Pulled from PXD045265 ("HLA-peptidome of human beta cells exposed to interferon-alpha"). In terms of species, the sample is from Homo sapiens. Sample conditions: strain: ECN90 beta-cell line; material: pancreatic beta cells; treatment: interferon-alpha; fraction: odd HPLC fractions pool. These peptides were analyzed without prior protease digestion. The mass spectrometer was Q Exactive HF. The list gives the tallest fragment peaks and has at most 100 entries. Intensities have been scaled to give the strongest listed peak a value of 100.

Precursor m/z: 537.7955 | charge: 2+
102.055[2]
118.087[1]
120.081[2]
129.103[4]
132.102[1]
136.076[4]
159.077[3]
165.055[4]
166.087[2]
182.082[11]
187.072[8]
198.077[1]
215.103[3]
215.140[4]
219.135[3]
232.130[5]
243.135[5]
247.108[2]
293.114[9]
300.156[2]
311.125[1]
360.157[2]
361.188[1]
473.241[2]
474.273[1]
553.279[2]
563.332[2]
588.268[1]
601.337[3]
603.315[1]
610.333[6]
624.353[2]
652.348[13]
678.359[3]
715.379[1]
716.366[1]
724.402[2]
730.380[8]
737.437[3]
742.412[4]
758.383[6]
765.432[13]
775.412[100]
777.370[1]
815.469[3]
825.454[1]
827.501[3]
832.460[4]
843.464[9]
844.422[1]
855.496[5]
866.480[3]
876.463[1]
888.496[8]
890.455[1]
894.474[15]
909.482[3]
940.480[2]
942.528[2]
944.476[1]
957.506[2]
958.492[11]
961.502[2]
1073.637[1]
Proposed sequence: LEKPDFINV - 0.90
Chemical formula: C50H79N11O15
Theoretical neutral mass: 1073.5757 Da
Error: +0.7 ppm
Explained intensity: 17%
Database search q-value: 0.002
Protein's organism: Homo sapiens
Observed mass: 1073.576 Da
Stretches of unproven order: K3-F6
Fragment ions: {"b7": 843.46, "b6": 730.38, "b2": 243.14, "y2": 232.13, "y7": 832.46, "a2": 215.14, "a7": 815.47, "y2-NH3": 215.10, "b8": 957.51, "y8": 961.50, "imm(F)": 120.08, "imm(E)": 102.06, "b8-NH3": 940.48, "b7-H2O": 825.45, "y4-H2O": 474.27, "y8-NH3": 944.48, "y1": 118.09}